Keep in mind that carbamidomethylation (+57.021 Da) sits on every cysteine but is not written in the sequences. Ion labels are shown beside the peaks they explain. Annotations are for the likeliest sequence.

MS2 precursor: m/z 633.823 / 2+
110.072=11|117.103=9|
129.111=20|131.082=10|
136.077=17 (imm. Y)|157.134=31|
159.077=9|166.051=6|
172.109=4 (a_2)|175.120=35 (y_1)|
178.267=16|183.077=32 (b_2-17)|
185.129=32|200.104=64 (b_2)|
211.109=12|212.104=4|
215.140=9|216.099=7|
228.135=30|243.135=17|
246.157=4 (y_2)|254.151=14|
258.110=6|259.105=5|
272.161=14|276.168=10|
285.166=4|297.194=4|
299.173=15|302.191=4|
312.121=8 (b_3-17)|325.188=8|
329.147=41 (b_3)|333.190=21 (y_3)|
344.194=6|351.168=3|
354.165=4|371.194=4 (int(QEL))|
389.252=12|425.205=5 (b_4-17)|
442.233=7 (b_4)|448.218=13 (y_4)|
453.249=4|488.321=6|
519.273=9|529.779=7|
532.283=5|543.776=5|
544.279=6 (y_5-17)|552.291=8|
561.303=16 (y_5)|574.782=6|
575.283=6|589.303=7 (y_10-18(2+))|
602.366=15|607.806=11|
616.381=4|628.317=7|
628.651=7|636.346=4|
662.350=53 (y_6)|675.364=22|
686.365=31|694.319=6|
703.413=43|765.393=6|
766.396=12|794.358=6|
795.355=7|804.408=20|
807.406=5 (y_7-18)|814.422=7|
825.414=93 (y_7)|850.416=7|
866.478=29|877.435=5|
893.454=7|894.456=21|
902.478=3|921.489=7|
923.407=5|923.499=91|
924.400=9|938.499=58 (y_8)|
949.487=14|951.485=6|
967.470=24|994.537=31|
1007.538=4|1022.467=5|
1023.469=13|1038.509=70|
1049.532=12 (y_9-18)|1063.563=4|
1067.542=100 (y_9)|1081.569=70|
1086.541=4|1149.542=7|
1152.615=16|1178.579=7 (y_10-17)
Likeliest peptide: AQELYTLDSAR (prob. 99%)
Modified residues: none | Calculated mass: 1265.6252 Da | Explained intensity: 37% | Source protein: Adenylate cyclase protein (cyaG1, Q2K3Y1) | Species: Rhizobium etli
Probable second peptide in the scan: LASAGYTNVITR/2 at m/z 633.35, with b_2 185.129, b_3 272.161, y_2 276.168, y_3 389.252, y_4 488.321, y_5 602.366, y_6 703.413, y_7 866.478, y_8 923.499, y_9 994.537, y_10 1081.569, y_11 1152.615

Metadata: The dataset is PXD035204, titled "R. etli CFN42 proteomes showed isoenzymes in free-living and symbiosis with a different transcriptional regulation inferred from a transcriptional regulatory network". Species sampled: Rhizobium etli CFN 42. Sample conditions: strain: CFN42; material: bacteroids from root nodules; setting: symbiosis with Phaseolus vulgaris; time: 18 days post-inoculation. The sample was digested using trypsin. MS2 spectra: HCD, acquired on LTQ.